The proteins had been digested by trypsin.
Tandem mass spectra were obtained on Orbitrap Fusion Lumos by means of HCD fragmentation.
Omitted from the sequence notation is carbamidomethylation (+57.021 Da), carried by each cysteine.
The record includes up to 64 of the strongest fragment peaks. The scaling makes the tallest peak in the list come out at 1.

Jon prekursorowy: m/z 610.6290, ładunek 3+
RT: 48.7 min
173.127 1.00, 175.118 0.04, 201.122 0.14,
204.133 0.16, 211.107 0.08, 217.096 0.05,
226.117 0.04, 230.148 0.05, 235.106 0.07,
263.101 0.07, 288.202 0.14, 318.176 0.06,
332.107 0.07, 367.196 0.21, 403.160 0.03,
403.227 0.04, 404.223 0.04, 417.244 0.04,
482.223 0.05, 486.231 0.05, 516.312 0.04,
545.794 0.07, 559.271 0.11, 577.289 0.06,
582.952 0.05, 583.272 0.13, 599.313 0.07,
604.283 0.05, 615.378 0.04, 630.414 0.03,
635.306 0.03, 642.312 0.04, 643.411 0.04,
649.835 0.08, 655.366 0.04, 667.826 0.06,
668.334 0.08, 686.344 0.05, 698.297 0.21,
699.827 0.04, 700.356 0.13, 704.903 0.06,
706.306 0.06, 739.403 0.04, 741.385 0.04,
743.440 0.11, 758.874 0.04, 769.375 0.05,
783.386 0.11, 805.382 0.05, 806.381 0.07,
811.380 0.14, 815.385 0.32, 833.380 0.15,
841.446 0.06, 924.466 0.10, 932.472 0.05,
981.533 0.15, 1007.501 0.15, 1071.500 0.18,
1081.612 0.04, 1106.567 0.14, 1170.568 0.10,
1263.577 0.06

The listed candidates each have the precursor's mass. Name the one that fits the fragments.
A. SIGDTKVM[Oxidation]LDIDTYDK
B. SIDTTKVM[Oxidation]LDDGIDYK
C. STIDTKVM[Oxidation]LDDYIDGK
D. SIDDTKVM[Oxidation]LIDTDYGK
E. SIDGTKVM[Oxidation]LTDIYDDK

D, sequence SIDDTKVM[Oxidation]LIDTDYGK.

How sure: 0.99
Assigned peaks: y2 204.133; y3 367.196; y4 482.223; y5 583.272; y6 698.297; y7 811.380; y8 924.466; y9 1071.500; y10 1170.568; y11^2+ 649.835; y12^2+ 700.356; y14^2+ 815.385; b2 201.122; y9-CH4SO 1007.501; y10-CH4SO 1106.567; y14-CH4SO^2+ 783.386; y14-H2O^2+ 806.381; b6-H2O 642.312; b15-H2O^2+ 833.380; a2 173.127; int. TK 230.148; int. DDT 332.107